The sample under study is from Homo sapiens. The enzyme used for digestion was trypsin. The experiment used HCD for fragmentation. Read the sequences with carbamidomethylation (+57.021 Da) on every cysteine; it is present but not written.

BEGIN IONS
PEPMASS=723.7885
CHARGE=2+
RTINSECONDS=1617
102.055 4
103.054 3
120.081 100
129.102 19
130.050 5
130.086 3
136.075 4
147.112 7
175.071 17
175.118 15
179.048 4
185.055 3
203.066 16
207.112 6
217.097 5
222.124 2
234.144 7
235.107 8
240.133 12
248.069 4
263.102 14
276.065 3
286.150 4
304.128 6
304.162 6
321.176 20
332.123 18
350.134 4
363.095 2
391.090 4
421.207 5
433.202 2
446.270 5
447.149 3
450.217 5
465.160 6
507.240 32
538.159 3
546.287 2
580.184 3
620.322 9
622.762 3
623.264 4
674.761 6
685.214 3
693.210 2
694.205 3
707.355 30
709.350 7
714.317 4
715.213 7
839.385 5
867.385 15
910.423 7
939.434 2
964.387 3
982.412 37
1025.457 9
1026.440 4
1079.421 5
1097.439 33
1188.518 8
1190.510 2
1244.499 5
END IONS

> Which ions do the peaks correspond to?
y1 +K = 147.11, y2 +S = 234.14, y3 +S = 321.18, y4 +E = 450.22, y5 +G = 507.24, y6 +L = 620.32, y7 +S = 707.36, y8 +C = 867.39, y9 +N[+0.9840] = 982.41, y10 +D = 1097.44, y11 +F = 1244.50, y11++ = 622.76, b2 +DS = 203.07, b3 +F = 350.13, b4 +D = 465.16, b5 +N[+0.9840] = 580.18, y1-H2O = 129.10, y1-NH3 = 130.09, y10-H2O = 1079.42, b2-H2O = 185.06, b3-H2O = 332.12, b4-H2O = 447.15, a2 = 175.07, internal-SF-CO = 207.11, internal-SF-H2O = 217.10, internal-SF = 235.11, internal-CS = 248.07, internal-FD = 263.10, internal-N[+0.9840]C = 276.07, internal-N[+0.9840]CS = 363.10, internal-DN[+0.9840]C = 391.09, internal-FDN[+0.9840]C = 538.16, imm E = 102.06, imm F = 120.08, y11++ M+1 = 623.26

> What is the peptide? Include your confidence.
DSFDN[+0.9840]CSLGESSK
How sure: firm